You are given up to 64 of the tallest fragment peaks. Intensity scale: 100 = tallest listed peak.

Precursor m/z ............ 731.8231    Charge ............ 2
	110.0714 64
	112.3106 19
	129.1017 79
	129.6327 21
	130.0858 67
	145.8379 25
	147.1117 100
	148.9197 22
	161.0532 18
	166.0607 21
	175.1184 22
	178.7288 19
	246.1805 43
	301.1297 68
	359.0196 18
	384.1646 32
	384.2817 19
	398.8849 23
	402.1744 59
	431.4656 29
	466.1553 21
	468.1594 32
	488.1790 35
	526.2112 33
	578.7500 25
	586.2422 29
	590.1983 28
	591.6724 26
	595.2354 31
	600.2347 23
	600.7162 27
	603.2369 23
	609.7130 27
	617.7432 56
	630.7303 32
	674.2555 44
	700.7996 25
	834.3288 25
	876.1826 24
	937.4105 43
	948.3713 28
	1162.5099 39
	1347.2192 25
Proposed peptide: YHTINGHNC(triox)EVK [85%] or something else [15%]
Elemental formula: C60H91N19O22S
Precursor error: +0.7 ppm
Share of listed intensity explained: 50%
Backbone bonds with an ion: 7 of 11
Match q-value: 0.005
Source protein: Heterogeneous nuclear ribonucleoprotein A3 (HNRNPA3, P51991)
Organism: Homo sapiens
Precursor neutral mass: 1461.632 Da
Order not fixed by the main ion series: Y1-H2, G6-N8, C9-E10
Peak identities:
147.1117 → y1
246.1805 → y2
526.2112 → y4
834.3288 → y7
948.3713 → y8
1162.5099 → y10
301.1297 → b2
402.1744 → b3
937.4105 → b8
129.1017 → y1-18
130.0858 → y1-17
384.1646 → b3-18
600.2347 → b10-18^2
600.7162 → b10-17^2
110.0714 → H immonium

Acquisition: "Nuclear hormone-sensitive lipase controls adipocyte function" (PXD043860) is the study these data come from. The sample derives from Homo sapiens. The proteins underwent trypsin digestion. The mass spectrometer used for acquisition was Q Exactive. The software merged each recognised isotope cluster into one peak at charge 1.